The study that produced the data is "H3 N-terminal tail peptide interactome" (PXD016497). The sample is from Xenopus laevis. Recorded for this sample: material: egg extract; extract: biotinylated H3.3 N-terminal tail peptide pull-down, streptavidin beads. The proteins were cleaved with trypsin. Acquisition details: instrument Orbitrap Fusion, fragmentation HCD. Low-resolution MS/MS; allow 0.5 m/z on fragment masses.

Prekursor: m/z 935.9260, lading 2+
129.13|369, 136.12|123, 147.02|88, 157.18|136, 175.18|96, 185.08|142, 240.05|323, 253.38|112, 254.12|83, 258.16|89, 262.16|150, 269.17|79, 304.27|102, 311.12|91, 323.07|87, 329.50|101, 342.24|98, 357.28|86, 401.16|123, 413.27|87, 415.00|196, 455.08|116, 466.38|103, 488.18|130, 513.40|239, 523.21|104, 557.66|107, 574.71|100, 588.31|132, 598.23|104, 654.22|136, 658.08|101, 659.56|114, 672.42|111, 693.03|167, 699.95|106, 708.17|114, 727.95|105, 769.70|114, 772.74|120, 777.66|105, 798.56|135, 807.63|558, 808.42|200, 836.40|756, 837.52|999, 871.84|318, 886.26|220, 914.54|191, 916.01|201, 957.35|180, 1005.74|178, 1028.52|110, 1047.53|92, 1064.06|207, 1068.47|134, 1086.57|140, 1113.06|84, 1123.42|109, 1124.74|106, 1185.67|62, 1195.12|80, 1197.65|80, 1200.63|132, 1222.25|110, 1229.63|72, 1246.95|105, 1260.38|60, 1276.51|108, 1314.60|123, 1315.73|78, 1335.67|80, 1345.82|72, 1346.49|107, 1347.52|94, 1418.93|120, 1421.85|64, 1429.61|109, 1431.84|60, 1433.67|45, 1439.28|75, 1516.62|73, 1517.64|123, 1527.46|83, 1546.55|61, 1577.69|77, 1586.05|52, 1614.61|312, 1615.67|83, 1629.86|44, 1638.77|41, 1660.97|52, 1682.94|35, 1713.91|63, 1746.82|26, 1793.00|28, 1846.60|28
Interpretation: EKPSDDLEANTFFDSR
How sure: 0.99
Error: -0.3 ppm | Bond coverage: 12 of 15 | Precursor neutral mass: 1869.837 Da | Order not fixed by the main ion series: N10-T11, F12-D14
Matched peaks:
175.18  y1
262.16  y2
886.26  y7
957.35  y8
1086.57  y9
1314.60  y11
658.08  y11(2+)
1429.61  y12
1516.62  y13
807.63  y14(2+)
871.84  y15(2+)
258.16  b2
672.42  b6
914.54  b8
1200.63  b11
157.18  y1-H2O
1068.47  y9-H2O
240.05  b2-H2O
654.22  b6-H2O
1315.73  y11 iso1